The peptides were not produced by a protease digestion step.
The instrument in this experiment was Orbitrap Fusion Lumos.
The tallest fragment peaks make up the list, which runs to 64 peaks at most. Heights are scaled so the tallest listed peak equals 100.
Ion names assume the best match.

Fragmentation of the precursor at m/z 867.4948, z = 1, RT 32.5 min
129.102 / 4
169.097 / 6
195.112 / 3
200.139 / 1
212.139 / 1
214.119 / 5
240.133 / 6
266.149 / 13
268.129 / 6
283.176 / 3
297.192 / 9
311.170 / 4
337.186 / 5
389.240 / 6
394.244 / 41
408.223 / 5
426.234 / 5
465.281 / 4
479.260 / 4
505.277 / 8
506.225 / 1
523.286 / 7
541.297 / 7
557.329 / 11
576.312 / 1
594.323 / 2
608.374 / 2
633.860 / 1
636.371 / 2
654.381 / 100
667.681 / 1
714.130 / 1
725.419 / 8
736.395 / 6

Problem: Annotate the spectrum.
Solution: 389.240: y3 +KEI, 557.329: y5 +PA, 654.381: y6 +P, 725.419: y7 +A, 214.119: b3 +AAA, 311.170: b4 +P, 408.223: b5 +P, 479.260: b6 +A, 736.395: b8 +KE, 636.371: y6-H2O, 283.176: a4, 169.097: internal AP, 195.112: internal PP, 200.139: internal AK, 240.133: internal AAP, 266.149: internal APP, 297.192: internal PAK, 337.186: internal AAPP, 394.244: internal PPAK, 426.234: internal PAKE, 523.286: internal PPAKE

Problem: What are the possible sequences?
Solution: AAAPPAKEI, very strong

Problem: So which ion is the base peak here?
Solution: For m/z 654.381, the assignment is y6: the last 6 residues (PPAKEI), charge 1+.

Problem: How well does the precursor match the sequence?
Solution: +1.6 ppm, based on a calculated m/z of 867.4934.

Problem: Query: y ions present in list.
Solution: y3, y5, y6 and y7.